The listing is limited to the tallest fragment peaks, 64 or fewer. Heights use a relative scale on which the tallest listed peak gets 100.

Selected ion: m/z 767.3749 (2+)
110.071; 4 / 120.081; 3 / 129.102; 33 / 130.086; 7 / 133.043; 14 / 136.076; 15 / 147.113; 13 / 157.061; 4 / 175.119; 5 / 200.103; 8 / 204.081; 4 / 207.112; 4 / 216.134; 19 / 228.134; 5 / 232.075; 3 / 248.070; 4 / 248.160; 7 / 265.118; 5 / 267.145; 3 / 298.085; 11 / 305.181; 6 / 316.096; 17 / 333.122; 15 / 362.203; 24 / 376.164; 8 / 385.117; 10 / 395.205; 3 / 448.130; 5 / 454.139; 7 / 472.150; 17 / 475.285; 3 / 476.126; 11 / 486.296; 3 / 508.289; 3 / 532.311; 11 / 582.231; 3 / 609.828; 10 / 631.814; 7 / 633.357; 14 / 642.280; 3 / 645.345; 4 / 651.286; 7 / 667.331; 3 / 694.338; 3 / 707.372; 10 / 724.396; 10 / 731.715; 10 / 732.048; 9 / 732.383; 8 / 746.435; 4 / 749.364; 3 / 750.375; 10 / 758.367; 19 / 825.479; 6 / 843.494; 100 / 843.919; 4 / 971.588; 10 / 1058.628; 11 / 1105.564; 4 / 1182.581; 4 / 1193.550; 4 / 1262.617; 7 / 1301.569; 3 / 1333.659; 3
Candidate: C[Pyro-carbamidomethyl]TAC[Carbamidomethyl]SKPITGIGGTK
Certainty: favoured, 75%
Measured neutral mass: 1532.735 Da
Fragment matches: y9 (843.494) | y1-H2O (129.102) | y4 (362.203) | parent-H2O^2+ (758.367) | int SK (216.134) | b3 (316.096) | int TAC[Carbamidomethyl] (333.122) | y7 (633.357) | immonium C(cam) (133.043) | y1 (147.113) | y11 (1058.628) | b4 (476.126) | y6 (532.311) | b3-H2O (298.085) | y12^2+ (609.828) | y10 (971.588) | int C[Carbamidomethyl]SK (376.164) | y2 (248.160) | y1-NH3 (130.086) | y9-H2O (825.479) | y3 (305.181) | a4 (448.130) | int GIG (228.134) | y13^2+ (645.345) | int C[Carbamidomethyl]S (248.070) | y8 (746.435) | int AC[Carbamidomethyl]-CO (204.081) | int AC[Carbamidomethyl] (232.075) | y5 (475.285) | y10^2+ (486.296)

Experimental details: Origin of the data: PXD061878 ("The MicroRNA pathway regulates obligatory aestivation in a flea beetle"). Source organism: Psylliodes chrysocephalus. Recorded for this sample: material: whole body, adult females (pool of 4). The peptides result from digestion with trypsin. Fragmentation was carried out by HCD, with Q Exactive as the instrument.